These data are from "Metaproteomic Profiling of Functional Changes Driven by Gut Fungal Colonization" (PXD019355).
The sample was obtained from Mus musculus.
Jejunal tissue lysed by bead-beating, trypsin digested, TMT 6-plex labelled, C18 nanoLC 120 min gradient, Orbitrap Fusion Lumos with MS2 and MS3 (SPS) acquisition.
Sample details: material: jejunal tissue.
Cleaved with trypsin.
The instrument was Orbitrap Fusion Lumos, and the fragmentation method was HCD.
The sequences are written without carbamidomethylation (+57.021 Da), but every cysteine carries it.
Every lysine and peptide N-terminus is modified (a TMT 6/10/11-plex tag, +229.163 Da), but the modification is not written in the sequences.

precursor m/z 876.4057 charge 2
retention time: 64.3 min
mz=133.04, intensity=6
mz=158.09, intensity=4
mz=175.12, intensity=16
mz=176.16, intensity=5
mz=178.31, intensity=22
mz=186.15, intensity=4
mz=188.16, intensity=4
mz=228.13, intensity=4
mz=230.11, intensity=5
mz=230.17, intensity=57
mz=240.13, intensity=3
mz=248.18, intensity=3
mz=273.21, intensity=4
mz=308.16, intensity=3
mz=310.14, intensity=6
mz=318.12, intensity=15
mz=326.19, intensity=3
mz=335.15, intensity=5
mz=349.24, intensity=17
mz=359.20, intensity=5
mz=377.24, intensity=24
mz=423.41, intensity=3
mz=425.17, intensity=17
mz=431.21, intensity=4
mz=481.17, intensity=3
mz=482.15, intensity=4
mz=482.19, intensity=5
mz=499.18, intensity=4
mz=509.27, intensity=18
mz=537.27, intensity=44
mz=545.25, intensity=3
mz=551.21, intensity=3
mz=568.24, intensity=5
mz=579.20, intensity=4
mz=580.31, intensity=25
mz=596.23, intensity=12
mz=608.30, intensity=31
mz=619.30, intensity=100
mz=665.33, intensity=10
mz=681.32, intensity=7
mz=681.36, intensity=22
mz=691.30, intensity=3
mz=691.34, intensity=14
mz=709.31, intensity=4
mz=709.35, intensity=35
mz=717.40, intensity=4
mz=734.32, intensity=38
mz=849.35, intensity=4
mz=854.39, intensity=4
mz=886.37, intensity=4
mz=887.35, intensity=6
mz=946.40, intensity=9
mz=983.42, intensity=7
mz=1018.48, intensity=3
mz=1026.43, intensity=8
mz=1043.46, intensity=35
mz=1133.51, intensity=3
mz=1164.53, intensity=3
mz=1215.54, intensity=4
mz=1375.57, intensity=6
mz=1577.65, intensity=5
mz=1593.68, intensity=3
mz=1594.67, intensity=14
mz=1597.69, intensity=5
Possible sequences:
1. FCATPPDDGNLCR (99%)
Error: -0.1 ppm; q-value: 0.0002; Protein match: Sorbitol dehydrogenase (Sord, Q64442); Residues: 119-131; Organism: Mus musculus; Precursor neutral mass: 1750.797 Da; Order not fixed by the main ion series: G9-L11
What each peak is:
mz=133.04, intensity=6, label=C(cam) immonium
mz=158.09, intensity=4, label=y1-NH3
mz=175.12, intensity=16, label=y1
mz=176.16, intensity=5, label=n/a
mz=178.31, intensity=22, label=n/a
mz=186.15, intensity=4, label=n/a
mz=188.16, intensity=4, label=n/a
mz=228.13, intensity=4, label=NL internal
mz=230.11, intensity=5, label=n/a
mz=230.17, intensity=57, label=cleaved tag
mz=240.13, intensity=3, label=n/a
mz=248.18, intensity=3, label=n/a
mz=273.21, intensity=4, label=n/a
mz=308.16, intensity=3, label=n/a
mz=310.14, intensity=6, label=PPD internal
mz=318.12, intensity=15, label=y2-NH3
mz=326.19, intensity=3, label=n/a
mz=335.15, intensity=5, label=y2
mz=349.24, intensity=17, label=a1
mz=359.20, intensity=5, label=n/a
mz=377.24, intensity=24, label=b1
mz=423.41, intensity=3, label=n/a
mz=425.17, intensity=17, label=PPDD internal
mz=431.21, intensity=4, label=y3-NH3
mz=481.17, intensity=3, label=n/a
mz=482.15, intensity=4, label=n/a
mz=482.19, intensity=5, label=PPDDG internal
mz=499.18, intensity=4, label=PDDGN internal
mz=509.27, intensity=18, label=a2
mz=537.27, intensity=44, label=b2
mz=545.25, intensity=3, label=y4-NH3
mz=551.21, intensity=3, label=n/a
mz=568.24, intensity=5, label=n/a
mz=579.20, intensity=4, label=n/a
mz=580.31, intensity=25, label=a3
mz=596.23, intensity=12, label=PPDDGN internal
mz=608.30, intensity=31, label=b3
mz=619.30, intensity=100, label=y5
mz=665.33, intensity=10, label=n/a
mz=681.32, intensity=7, label=n/a
mz=681.36, intensity=22, label=a4
mz=691.30, intensity=3, label=n/a
mz=691.34, intensity=14, label=b4-H2O
mz=709.31, intensity=4, label=n/a
mz=709.35, intensity=35, label=b4
mz=717.40, intensity=4, label=n/a
mz=734.32, intensity=38, label=y6
mz=849.35, intensity=4, label=y7
mz=854.39, intensity=4, label=n/a
mz=886.37, intensity=4, label=n/a
mz=887.35, intensity=6, label=n/a
mz=946.40, intensity=9, label=y8
mz=983.42, intensity=7, label=n/a
mz=1018.48, intensity=3, label=b7
mz=1026.43, intensity=8, label=y9-NH3
mz=1043.46, intensity=35, label=y9
mz=1133.51, intensity=3, label=b8
mz=1164.53, intensity=3, label=n/a
mz=1215.54, intensity=4, label=y11
mz=1375.57, intensity=6, label=y12
mz=1577.65, intensity=5, label=n/a
mz=1593.68, intensity=3, label=n/a
mz=1594.67, intensity=14, label=n/a
mz=1597.69, intensity=5, label=n/a